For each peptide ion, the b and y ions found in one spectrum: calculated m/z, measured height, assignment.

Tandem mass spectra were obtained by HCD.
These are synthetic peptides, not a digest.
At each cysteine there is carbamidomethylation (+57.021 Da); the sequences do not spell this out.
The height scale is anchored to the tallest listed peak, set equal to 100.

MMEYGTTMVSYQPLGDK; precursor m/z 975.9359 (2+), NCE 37
MZ 147.113 INT 5.0 = y1
MZ 262.140 INT 5.0 = y2
MZ 263.088 INT 32.0 = b2
MZ 319.161 INT 24.0 = y3
MZ 392.131 INT 22.0 = b3
MZ 432.245 INT 10.0 = y4
MZ 529.298 INT 100.0 = y5
MZ 657.357 INT 5.0 = y6
MZ 820.420 INT 6.0 = y7
MZ 907.452 INT 19.0 = y8
MZ 1006.520 INT 10.0 = y9
MZ 1137.561 INT 5.0 = y10
MZ 1238.609 INT 4.0 = y11
MZ 1396.678 INT 3.0 = y13

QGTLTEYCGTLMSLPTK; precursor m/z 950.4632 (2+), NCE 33
MZ 147.113 INT 13.0 = y1
MZ 186.087 INT 15.0 = b2
MZ 248.160 INT 12.0 = y2
MZ 287.135 INT 27.0 = b3
MZ 345.213 INT 100.0 = y3
MZ 400.219 INT 3.0 = b4
MZ 458.297 INT 18.0 = y4
MZ 501.267 INT 1.0 = b5
MZ 545.329 INT 21.0 = y5
MZ 630.309 INT 2.0 = b6
MZ 676.370 INT 14.0 = y6
MZ 789.454 INT 8.0 = y7
MZ 890.502 INT 5.0 = y8
MZ 947.523 INT 22.0 = y9
MZ 1107.554 INT 26.0 = y10
MZ 1224.557 INT 1.0 = b11
MZ 1270.617 INT 27.0 = y11
MZ 1399.660 INT 15.0 = y12
MZ 1500.707 INT 20.0 = y13
MZ 1613.791 INT 5.0 = y14

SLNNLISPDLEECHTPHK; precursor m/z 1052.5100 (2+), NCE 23
MZ 381.224 INT 56.0 = y3
MZ 429.209 INT 9.0 = b4
MZ 482.272 INT 9.0 = y4
MZ 542.293 INT 72.0 = b5
MZ 655.377 INT 59.0 = b6
MZ 742.409 INT 27.0 = b7
MZ 908.404 INT 7.0 = y7
MZ 952.452 INT 19.0 = y16^2
MZ 954.489 INT 8.0 = b9
MZ 979.457 INT 20.0 = b17^2
MZ 1150.531 INT 12.0 = y9
MZ 1362.611 INT 67.0 = y11
MZ 1449.643 INT 100.0 = y12
MZ 1562.727 INT 30.0 = y13

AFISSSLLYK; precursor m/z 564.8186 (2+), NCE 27
MZ 147.113 INT 3.0 = y1
MZ 219.113 INT 65.0 = b2
MZ 310.176 INT 8.0 = y2
MZ 332.197 INT 10.0 = b3
MZ 419.229 INT 3.0 = b4
MZ 423.260 INT 4.0 = y3
MZ 455.766 INT 10.0 = y8^2
MZ 529.300 INT 2.0 = y9^2
MZ 536.344 INT 2.0 = y4
MZ 623.376 INT 6.0 = y5
MZ 710.408 INT 22.0 = y6
MZ 797.440 INT 100.0 = y7
MZ 910.524 INT 76.0 = y8
MZ 1057.593 INT 2.0 = y9

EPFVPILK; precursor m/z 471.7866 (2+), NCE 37
MZ 147.113 INT 23.0 = y1
MZ 235.670 INT 3.0 = y4^2
MZ 260.197 INT 79.0 = y2
MZ 373.281 INT 10.0 = y3
MZ 407.265 INT 3.0 = y7^2
MZ 470.334 INT 100.0 = y4
MZ 569.402 INT 9.0 = y5
MZ 716.471 INT 7.0 = y6

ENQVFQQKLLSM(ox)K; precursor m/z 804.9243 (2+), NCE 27
MZ 147.113 INT 29.0 = y1
MZ 294.148 INT 31.0 = y2
MZ 372.151 INT 100.0 = b3
MZ 381.180 INT 89.0 = y3
MZ 471.220 INT 57.0 = b4
MZ 494.264 INT 35.0 = y4
MZ 569.818 INT 21.0 = y9^2
MZ 607.348 INT 32.0 = y5
MZ 683.382 INT 20.0 = y11^2
MZ 735.443 INT 26.0 = y6
MZ 740.403 INT 29.0 = y12^2
MZ 863.502 INT 47.0 = y7
MZ 991.560 INT 34.0 = y8
MZ 1115.584 INT 29.0 = b9
MZ 1138.629 INT 99.0 = y9
MZ 1228.668 INT 35.0 = b10
MZ 1237.697 INT 46.0 = y10

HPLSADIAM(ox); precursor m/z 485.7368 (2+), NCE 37
MZ 166.053 INT 100.0 = y1
MZ 235.119 INT 40.0 = b2
MZ 237.090 INT 31.0 = y2
MZ 348.203 INT 4.0 = b3
MZ 435.235 INT 3.0 = b4
MZ 506.272 INT 3.0 = b5
MZ 621.299 INT 37.0 = b6
MZ 734.383 INT 12.0 = b7
MZ 805.420 INT 4.0 = b8

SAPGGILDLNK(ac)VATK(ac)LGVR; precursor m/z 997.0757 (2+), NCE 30
MZ 175.119 INT 7.0 = y1
MZ 331.209 INT 14.0 = y3
MZ 370.172 INT 1.0 = b5
MZ 444.293 INT 11.0 = y4
MZ 483.256 INT 4.0 = b6
MZ 596.340 INT 1.0 = b7
MZ 614.398 INT 6.0 = y5
MZ 711.367 INT 2.0 = b8
MZ 715.446 INT 14.0 = y6
MZ 786.483 INT 29.0 = y7
MZ 824.451 INT 2.0 = b9
MZ 885.552 INT 23.0 = y8
MZ 918.041 INT 100.0 = y17^2
MZ 953.560 INT 2.0 = y18^2
MZ 1055.657 INT 17.0 = y9
MZ 1169.700 INT 30.0 = y10
MZ 1282.784 INT 19.0 = y11
MZ 1397.811 INT 26.0 = y12
MZ 1510.895 INT 23.0 = y13
MZ 1623.979 INT 2.0 = y14
MZ 1738.022 INT 3.0 = y16

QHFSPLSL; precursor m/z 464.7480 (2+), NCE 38
MZ 110.071 INT 13.0 = immonium H
MZ 132.102 INT 100.0 = y1
MZ 219.134 INT 96.0 = y2
MZ 250.616 INT 2.0 = b4^2
MZ 266.125 INT 42.0 = b2
MZ 299.143 INT 6.0 = b5^2
MZ 413.193 INT 36.0 = b3
MZ 500.225 INT 50.0 = b4
MZ 597.278 INT 8.0 = b5
MZ 710.362 INT 6.0 = b6